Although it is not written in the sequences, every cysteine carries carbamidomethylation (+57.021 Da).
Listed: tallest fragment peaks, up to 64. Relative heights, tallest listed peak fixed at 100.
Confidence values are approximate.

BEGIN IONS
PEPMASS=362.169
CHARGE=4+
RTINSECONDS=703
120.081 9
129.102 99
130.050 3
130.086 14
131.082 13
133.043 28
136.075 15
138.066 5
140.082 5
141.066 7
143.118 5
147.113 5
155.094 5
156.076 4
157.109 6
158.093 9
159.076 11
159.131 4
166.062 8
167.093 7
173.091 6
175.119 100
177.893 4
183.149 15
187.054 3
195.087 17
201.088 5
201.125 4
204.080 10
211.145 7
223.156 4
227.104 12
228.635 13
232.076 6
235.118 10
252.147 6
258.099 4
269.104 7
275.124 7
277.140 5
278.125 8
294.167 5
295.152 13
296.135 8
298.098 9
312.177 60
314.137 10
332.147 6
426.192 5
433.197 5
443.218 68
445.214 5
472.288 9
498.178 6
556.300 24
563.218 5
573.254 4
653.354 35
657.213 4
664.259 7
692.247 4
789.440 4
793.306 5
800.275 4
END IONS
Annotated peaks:
175.119,y1+ +R
312.177,y2+ +H
443.218,y3+ +M
556.300,y4+ +L
653.354,y5+ +P
159.076,b2+ +TG
296.135,b3+ +H
433.197,b4+ +H
664.259,b6+ +CA
793.306,b7+ +E
157.109,y1-H2O+
158.093,y1-NH3+
294.167,y2-H2O+
295.152,y2-NH3+
426.192,y3-NH3+
141.066,b2-H2O+
278.125,b3-H2O+
131.082,a2+
167.093,int. GH-CO
173.091,int. AE-CO
183.149,int. PL-CO
195.087,int. GH
201.088,int. AE
204.080,int. CA-CO
211.145,int. PL
227.104,int. EP
232.076,int. CA
269.104,int. MH
275.124,int. HH
298.098,int. HC
332.147,int. GHH
498.178,int. HCAE
133.043,imm C(cam)
Putative IDs:
1) TGHHCAEPLMHR | 99%
Bond coverage: 9 of 11

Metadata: Proteolysis: trypsin. Peptides were fragmented with HCD and the spectra were recorded on Q Exactive HF.